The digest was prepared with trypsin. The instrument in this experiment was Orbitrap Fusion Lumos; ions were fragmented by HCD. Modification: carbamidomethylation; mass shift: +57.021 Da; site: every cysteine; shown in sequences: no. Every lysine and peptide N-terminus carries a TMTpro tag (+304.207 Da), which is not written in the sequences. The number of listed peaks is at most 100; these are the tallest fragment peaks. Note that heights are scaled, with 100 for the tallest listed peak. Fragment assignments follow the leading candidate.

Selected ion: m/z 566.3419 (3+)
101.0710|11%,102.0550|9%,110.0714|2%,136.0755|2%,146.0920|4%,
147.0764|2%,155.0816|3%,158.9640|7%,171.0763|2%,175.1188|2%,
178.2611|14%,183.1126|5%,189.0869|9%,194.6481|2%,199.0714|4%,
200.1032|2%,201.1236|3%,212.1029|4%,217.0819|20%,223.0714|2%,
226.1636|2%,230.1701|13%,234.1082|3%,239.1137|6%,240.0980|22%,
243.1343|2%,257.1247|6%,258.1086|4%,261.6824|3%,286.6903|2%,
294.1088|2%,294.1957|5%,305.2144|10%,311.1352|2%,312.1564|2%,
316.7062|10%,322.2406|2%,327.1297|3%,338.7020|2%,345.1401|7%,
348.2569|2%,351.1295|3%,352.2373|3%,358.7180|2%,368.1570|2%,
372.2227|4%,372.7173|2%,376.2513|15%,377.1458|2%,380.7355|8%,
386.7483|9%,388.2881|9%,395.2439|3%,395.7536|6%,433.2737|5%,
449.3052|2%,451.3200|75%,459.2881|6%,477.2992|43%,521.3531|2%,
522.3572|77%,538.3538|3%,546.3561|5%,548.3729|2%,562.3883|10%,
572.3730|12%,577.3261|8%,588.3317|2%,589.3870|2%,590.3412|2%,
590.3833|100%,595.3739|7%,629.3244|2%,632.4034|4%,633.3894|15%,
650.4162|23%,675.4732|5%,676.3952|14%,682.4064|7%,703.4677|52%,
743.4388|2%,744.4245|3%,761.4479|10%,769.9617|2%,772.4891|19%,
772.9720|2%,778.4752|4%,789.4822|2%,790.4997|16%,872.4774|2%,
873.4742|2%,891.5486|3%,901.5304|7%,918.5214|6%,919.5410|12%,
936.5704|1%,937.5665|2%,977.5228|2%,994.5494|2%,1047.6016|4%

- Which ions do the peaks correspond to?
  451.3200 is y1 +K, 226.1636 is y1(2+), 522.3572 is y2 +A, 261.6824 is y2(2+), 650.4162 is y3 +Q, 778.4752 is y4 +Q, 994.5494 is y6 +SE, 376.2513 is b1 +A, 477.2992 is b2 +T, 590.3833 is b3 +I, 703.4677 is b4 +I, 790.4997 is b5 +S, 919.5410 is b6 +E, 1047.6016 is b7 +Q, 632.4034 is y3-H2O, 633.3894 is y3-NH3, 761.4479 is y4-NH3, 977.5228 is y6-NH3, 459.2881 is b2-H2O, 572.3730 is b3-H2O, 772.4891 is b5-H2O, 901.5304 is b6-H2O, 348.2569 is a1, 449.3052 is a2, 562.3883 is a3, 675.4732 is a4, 891.5486 is a6, 183.1126 is int(IS-H2O), 189.0869 is int(SE-CO), 199.0714 is int(SE-H2O), 200.1032 is int(QA), 201.1236 is int(IS), 217.0819 is int(SE), 240.0980 is int(EQ-H2O), 257.1247 is int(QQ), 258.1086 is int(EQ), 327.1297 is int(SEQ-H2O), 345.1401 is int(SEQ), 101.0710 is imm(Q), 102.0550 is imm(E), 305.2144 is cleaved tag

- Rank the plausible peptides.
  1. ATIISEQQAK [0.99]

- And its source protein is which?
  Signal transducer and activator of transcription 5A (Stat5a, P42230), residues 371 to 380 (shared; other genes: 1).

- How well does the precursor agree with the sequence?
  From the calculated m/z, 566.3412, an error of +1.3 ppm follows.

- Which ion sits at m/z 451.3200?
  That peak, m/z 451.3200, is y1: the last residue (K), charge 1+.

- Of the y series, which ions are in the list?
  y1, y2, y3, y4 and y6.